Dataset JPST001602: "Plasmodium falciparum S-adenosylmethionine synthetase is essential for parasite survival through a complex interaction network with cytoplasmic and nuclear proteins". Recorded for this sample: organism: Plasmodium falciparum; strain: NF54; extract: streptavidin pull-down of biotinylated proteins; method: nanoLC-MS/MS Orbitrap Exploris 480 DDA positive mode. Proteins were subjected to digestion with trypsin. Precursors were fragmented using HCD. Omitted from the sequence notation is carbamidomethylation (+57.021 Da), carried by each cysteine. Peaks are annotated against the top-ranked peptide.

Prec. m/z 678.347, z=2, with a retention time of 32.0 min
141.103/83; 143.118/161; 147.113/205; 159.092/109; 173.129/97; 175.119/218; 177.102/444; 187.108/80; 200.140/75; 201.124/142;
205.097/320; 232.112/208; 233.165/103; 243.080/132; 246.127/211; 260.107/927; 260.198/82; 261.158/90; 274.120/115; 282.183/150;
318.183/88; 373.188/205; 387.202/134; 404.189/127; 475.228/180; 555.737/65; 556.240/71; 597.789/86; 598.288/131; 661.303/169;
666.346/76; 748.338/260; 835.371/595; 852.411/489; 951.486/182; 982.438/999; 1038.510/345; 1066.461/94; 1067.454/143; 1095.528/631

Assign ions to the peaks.
mz,ion
852.411,y7
177.102,a2
1038.510,y9
205.097,b2
147.113,y1
951.486,y8
387.202,b4-H2O
318.183,b3
260.198,y2
666.346,y5

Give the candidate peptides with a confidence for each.
GFLSVGEENYLK
Confidence: secure
Also possible: none close
Likely interfering peptide: VCIFSSWAGGDR/2 at m/z 677.82, with y1 175.119, b2 260.107, b3 373.188, y4 404.189, y5 475.228, y6 661.303, y7 748.338, y8 835.371, y9 982.438, y10 1095.528